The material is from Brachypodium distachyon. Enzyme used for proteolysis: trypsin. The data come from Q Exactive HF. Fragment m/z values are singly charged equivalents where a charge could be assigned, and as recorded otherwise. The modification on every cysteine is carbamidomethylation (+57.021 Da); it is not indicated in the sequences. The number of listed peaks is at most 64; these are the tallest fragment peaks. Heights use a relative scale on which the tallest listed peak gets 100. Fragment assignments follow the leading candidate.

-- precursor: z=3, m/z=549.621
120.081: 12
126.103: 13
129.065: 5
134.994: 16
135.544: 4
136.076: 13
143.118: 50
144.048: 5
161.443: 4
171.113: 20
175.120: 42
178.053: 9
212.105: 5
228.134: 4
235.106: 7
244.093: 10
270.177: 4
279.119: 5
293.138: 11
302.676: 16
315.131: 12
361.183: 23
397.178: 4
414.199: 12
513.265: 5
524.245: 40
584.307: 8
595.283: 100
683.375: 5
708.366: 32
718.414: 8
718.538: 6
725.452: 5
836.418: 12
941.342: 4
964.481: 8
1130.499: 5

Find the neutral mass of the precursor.
The m/z less the proton mass (1.00728), all multiplied by 3, is 1645.841 Da.

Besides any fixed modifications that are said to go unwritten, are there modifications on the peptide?
No, nothing to report.

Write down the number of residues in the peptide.
Residues: 15.

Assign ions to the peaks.
175.120  y1 +R
361.183  y3 +AD
524.245  y4 +Y
595.283  y5 +A
708.366  y6 +I
836.418  y7 +Q
964.481  y8 +Q
171.113  b2 +GI
270.177  b3 +V
513.265  b5 +NE
584.307  b6 +A
683.375  b7 +V
143.118  a2
228.134  int VQ
235.106  int AY
244.093  int NE
315.131  int NEA
414.199  int VNEA
136.076  imm. Y

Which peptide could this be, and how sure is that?
GIVNEAVQQIAYADR [99%]

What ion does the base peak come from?
The ion y5 gives the peak at m/z 595.283; it corresponds to the last 5 residues (AYADR), charge 1+.